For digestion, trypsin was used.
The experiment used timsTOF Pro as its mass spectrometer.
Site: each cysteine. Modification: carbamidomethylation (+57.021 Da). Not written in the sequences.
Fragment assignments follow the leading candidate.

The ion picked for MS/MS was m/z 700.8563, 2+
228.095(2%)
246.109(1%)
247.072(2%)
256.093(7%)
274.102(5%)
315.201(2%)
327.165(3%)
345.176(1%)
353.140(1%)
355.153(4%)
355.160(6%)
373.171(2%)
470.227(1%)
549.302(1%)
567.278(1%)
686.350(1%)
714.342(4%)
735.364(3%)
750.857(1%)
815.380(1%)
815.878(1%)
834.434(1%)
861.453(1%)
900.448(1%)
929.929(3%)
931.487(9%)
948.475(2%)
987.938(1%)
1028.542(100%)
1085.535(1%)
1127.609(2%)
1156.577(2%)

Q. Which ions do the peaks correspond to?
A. 246.109 = a3, 256.093 = b3-H2O, 274.102 = b3, 315.201 = y3, 345.176 = a4, 355.160 = b4-H2O, 373.171 = b4, 470.227 = b5, 549.302 = y5, 567.278 = b6, 735.364 = y7, 834.434 = y8, 931.487 = y9, 1028.542 = y10, 1127.609 = y11

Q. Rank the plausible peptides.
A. DGTVPPVGESFPAK
Confidence: 0.99

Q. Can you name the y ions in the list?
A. y3, y5, y7, y8, y9, y10 and y11.

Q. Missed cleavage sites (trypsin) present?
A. No, none.